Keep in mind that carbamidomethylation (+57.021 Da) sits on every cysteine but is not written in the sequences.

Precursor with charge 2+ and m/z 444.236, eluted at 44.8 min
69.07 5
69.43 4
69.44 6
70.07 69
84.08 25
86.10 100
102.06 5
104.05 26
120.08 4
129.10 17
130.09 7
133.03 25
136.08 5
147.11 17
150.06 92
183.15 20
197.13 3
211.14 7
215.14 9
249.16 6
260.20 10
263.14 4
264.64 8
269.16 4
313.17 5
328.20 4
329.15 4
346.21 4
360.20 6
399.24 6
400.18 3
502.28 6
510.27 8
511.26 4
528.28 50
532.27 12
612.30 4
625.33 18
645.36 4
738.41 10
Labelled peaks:
150.06: y1 +M
263.14: y2 +I
360.20: y3 +P
328.20: b3 +KAQ
399.24: b4 +A
528.28: b5 +Q[Deamidated]
264.64: b5^2+
625.33: b6 +P
313.17: b6^2+
738.41: b7 +I
510.27: b5-H2O
511.26: b5-NH3
183.15: int PI-CO
211.14: int PI
329.15: int QAQ[Deamidated]
400.18: int AQAQ[Deamidated]
70.07: immonium P
84.08: immonium K-NH3
86.10: immonium L/I
104.05: immonium M
Peptide call: KAQAQ[Deamidated]PIM
Confidence in the match: near certain, 98%
PTMs: deamidation on Q5; Chemical formula: C38H66N10O12S; Monoisotopic mass: 886.4582 Da; Intensity explained: 75%; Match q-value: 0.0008; From protein: ATP synthase peripheral stalk subunit b, mitochondrial (Atp5pb, Q9CQQ7); Location: 249-256; Organism: Mus musculus; Measured neutral mass: 886.457 Da; Residues the ladder does not order: K1-Q3

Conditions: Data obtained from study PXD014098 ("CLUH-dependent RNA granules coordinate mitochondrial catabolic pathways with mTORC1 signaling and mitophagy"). Source organism: Mus musculus. Proteins were proteolysed with trypsin. Fragmentation by HCD; spectra measured on Q Exactive.